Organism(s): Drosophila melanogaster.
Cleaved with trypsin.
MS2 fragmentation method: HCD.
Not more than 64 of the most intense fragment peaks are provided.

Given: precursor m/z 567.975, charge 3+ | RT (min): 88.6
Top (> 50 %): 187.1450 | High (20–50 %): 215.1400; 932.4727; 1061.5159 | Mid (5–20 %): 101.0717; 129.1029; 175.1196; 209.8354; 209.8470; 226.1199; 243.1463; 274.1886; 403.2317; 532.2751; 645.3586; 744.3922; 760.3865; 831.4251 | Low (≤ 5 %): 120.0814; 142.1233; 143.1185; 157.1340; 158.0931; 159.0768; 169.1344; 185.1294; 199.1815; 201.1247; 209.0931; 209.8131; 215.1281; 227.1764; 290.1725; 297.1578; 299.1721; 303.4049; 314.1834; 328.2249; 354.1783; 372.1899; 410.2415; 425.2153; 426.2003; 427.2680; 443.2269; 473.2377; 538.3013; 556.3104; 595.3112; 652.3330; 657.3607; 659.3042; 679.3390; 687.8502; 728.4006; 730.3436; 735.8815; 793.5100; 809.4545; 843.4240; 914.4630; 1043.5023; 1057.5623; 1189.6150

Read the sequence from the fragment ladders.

Converting the precursor at m/z 567.975 (3+) to neutral mass gives 1700.903 Da.

In the y series, reading runs from the C-terminus and begins at water plus a proton (19.018):
y1 175.1196: +156.1018 = R
y2 274.1886: +99.0690 = V
y3 403.2317: +129.0431 = E
y4 532.2751: +129.0434 = E
y5 645.3586: +113.0835 = L/I
y6 760.3865: +115.0279 = D
y7 831.4251: +71.0386 = A
y8 932.4727: +101.0476 = T
y9 1061.5159: +129.0432 = E
y10 1189.6150: +128.0991 = K
Gap from the last y ion to MH+: 512.30 = unidentified residues

b-ion ladder, read starting at the N-terminus, from a single proton (1.007):
b2 215.1400: +214.1327 = a mass that would fit L/I + T
b3 328.2249: +113.0849 = L/I
b(n) 1057.5623: +729.3374 = unidentified residues

Across the two ladders, b 328.2249 to the complement of y 1189.6150: 185.08 = a mass that would fit A + N, or G + Q

Partial sequence: <214.1327>L<185.08>KETADLEEVR. Leu and Ile weigh the same, so both are written L.

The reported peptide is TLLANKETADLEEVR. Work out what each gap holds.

The gap of 214.1327 is TL, calculated 214.132.
The gap of 185.08 is AN, calculated 185.080.
Peptide mass: 1700.894 Da (calculated).

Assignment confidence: firm, 99%
Explained peaks: 187.1450: a2 | 215.1400: b2 | 932.4727: y8 | 1061.5159: y9 | 645.3586: y5 | 274.1886: y2 | 760.3865: y6 | 532.2751: y4 | 831.4251: y7 | 243.1463: int NK | 403.2317: y3 | 744.3922: y13²⁺ | 175.1196: y1 | 185.1294: int LA | 199.1815: int LL-CO | 1043.5023: y9-H2O | 1189.6150: y10 | 687.8502: y12²⁺ | 299.1721: int LAN | 157.1340: int LA-CO | 314.1834: int ANK | 328.2249: b3 | 443.2269: int ANKE | 227.1764: int LL | 595.3112: y10²⁺ | 652.3330: y11²⁺ | 679.3390: y12-NH3²⁺ | 354.1783: int NKE-H2O | 372.1899: int NKE | 735.8815: y13-NH3²⁺ | 427.2680: int LANK | 1057.5623: b10 | 158.0931: y1-NH3 | 473.2377: int NKET | 914.4630: y8-H2O